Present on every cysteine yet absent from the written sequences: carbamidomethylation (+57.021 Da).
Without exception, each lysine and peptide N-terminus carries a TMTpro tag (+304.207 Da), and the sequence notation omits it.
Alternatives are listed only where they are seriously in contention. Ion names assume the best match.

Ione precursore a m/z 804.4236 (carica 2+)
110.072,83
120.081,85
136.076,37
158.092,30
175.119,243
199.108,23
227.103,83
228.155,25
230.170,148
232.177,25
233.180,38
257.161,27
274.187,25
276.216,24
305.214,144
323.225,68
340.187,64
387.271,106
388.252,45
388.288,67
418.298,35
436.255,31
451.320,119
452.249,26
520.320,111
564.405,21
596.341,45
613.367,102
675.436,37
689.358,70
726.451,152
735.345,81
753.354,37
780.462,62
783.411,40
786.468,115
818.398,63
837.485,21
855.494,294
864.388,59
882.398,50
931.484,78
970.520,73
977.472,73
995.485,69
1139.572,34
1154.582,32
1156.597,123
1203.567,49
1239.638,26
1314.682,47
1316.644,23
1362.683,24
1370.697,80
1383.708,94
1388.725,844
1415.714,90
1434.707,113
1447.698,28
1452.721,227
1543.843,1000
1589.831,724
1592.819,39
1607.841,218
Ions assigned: 175.12 is y1, 274.19 is y2, 387.27 is y3, 613.37 is y5, 726.45 is y6, 855.49 is y7, 970.52 is y8, 1156.60 is y9, 452.25 is b1, 753.35 is b3, 882.40 is b4, 995.49 is b5, 158.09 is y1-NH3, 257.16 is y2-NH3, 596.34 is y5-NH3, 837.49 is y7-H2O, 1139.57 is y9-NH3, 689.36 is b3-CH4SO, 735.35 is b3-H2O, 818.40 is b4-CH4SO, 864.39 is b4-H2O, 931.48 is b5-CH4SO, 977.47 is b5-H2O, 1203.57 is b7-H2O, 1316.64 is b8-H2O, 1415.71 is b9-H2O, 1607.84 is parent, 340.19 is int. ELP, 305.21 is intact tag
Possible identities:
  M[Oxidation]WDELPEIVR, 99%
Mass error: -1.4 ppm
Share of listed intensity explained: 35%
Backbone bonds with an ion: 8 of 9

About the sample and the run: The sample was prepared from Python bivittatus. Conditions of this sample: material: heart ventricle tissue; mixed: pooled feeding timepoints (TMT multiplex). The proteins had been digested by trypsin. The data come from Q Exactive HF-X. The peak lists were processed by MaxQuant, which moves fragments of known charge to their 1+ m/z.